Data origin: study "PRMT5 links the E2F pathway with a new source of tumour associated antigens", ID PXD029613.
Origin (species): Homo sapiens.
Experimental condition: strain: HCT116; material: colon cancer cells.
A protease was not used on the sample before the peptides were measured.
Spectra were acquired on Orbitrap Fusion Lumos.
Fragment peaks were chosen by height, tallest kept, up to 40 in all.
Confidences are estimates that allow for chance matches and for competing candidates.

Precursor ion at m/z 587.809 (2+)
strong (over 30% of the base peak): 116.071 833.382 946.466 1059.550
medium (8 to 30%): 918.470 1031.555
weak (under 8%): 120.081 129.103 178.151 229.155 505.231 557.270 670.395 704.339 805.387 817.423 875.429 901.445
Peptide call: AEREAFELLP
Confidence: 99%
Monoisotopic mass: 1173.6030 Da
Cleavages seen: 5 of 9
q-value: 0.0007
Neutral mass: 1173.603 Da
Labelled peaks: 116.071 -> y1 | 120.081 -> Imm-F | 229.155 -> y2 | 557.270 -> b5 | 704.339 -> b6 | 805.387 -> a7 | 833.382 -> b7 | 918.470 -> a8 | 946.466 -> b8 | 1031.555 -> a9 | 1059.550 -> b9